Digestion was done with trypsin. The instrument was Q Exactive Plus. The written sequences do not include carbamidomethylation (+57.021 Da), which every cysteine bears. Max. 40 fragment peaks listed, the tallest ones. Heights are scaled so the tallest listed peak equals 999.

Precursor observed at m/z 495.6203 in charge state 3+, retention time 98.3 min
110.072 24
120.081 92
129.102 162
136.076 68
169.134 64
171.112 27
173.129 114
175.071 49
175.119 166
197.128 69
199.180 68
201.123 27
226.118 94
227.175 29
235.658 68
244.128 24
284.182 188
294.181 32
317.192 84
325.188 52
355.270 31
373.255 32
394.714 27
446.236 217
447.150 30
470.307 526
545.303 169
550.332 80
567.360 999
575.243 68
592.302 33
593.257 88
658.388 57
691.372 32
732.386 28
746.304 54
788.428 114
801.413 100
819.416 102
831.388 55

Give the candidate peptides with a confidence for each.
LLKDFDSVPPVVR
Posterior probability: 0.99

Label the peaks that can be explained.
imm. F at 120.081 | b3-H2O++ at 169.134 | y1 at 175.119 | int. VP at 197.128 | a2 at 199.180 | b2 at 227.175 | y4++ at 235.658 | int. KD at 244.128 | y5++ at 284.182 | int. VPP at 294.181 | b3 at 355.270 | y3 at 373.255 | y4 at 470.307 | y5-NH3 at 550.332 | y5 at 567.360 | b6 at 732.386 | b7-H2O at 801.413 | b7 at 819.416

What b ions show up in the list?
b2, b3, b6 and b7.

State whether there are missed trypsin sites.
Number missed: 1, directly after K3.

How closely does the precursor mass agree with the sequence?
By calculation the m/z is 495.6206, which means an error of -0.5 ppm.

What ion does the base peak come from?
The peak at m/z 567.360 is assigned to y5, which represents the last 5 residues (PPVVR), charge 1+.